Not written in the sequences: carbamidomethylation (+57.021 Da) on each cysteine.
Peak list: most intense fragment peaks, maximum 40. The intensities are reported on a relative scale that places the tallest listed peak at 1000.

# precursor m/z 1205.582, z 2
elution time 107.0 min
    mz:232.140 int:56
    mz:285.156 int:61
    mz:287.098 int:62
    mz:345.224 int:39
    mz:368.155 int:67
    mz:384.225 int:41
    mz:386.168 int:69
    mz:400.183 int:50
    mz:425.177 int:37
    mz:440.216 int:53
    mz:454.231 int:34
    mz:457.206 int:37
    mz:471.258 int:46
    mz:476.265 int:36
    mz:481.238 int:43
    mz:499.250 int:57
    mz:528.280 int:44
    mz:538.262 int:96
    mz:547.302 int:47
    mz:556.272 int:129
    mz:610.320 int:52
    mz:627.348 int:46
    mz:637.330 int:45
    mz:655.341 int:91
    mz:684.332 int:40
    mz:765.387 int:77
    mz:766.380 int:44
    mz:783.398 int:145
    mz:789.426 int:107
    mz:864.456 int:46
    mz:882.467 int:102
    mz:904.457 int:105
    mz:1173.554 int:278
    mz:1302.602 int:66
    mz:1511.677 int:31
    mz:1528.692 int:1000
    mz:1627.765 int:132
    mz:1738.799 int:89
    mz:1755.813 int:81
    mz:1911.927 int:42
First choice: VGGGDLGVQVPEEPGDDEIAMLGR, confident
Mods: none | Elemental formula: C101H164N28O38S | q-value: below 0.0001 | Source protein: histidine kinase (ntrY, Q5LRN9) | Protein positions: 340-363 | Protein's organism: Ruegeria pomeroyi | Neutral mass: 2409.149 Da
Peak annotations:
    mz:232.140 int:56 <y2>
    mz:285.156 int:61 <int(GVQ)>
    mz:287.098 int:62 <int(GGGD)>
    mz:345.224 int:39 <y3>
    mz:368.155 int:67 <b5-H2O>
    mz:384.225 int:41 <int(GVQV)>
    mz:386.168 int:69 <b5>
    mz:400.183 int:50 <none>
    mz:425.177 int:37 <none>
    mz:440.216 int:53 <none>
    mz:454.231 int:34 <int(QVPE)>
    mz:457.206 int:37 <none>
    mz:471.258 int:46 <a6>
    mz:476.265 int:36 <y4>
    mz:481.238 int:43 <b6-H2O>
    mz:499.250 int:57 <b6>
    mz:528.280 int:44 <a7>
    mz:538.262 int:96 <b7-H2O>
    mz:547.302 int:47 <y5>
    mz:556.272 int:129 <b7>
    mz:610.320 int:52 <none>
    mz:627.348 int:46 <a8>
    mz:637.330 int:45 <b8-H2O>
    mz:655.341 int:91 <b8>
    mz:684.332 int:40 <none>
    mz:765.387 int:77 <b9-H2O>
    mz:766.380 int:44 <none>
    mz:783.398 int:145 <b9>
    mz:789.426 int:107 <y7>
    mz:864.456 int:46 <b10-H2O>
    mz:882.467 int:102 <b10>
    mz:904.457 int:105 <y8>
    mz:1173.554 int:278 <y11>
    mz:1302.602 int:66 <y12>
    mz:1511.677 int:31 <y14-NH3>
    mz:1528.692 int:1000 <y14>
    mz:1627.765 int:132 <y15>
    mz:1738.799 int:89 <y16-NH3>
    mz:1755.813 int:81 <y16>
    mz:1911.927 int:42 <none>

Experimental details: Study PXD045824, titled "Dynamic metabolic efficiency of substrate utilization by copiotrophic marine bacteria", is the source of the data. Organisms in this study: Alteromonas macleodii and Ruegeria pomeroyi DSS-3. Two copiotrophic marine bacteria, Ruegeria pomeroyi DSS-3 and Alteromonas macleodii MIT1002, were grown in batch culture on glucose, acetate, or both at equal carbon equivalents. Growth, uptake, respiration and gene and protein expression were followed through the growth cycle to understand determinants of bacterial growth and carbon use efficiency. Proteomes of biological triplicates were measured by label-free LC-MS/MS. Proteolytic enzyme: trypsin. Source instrument: Orbitrap Fusion.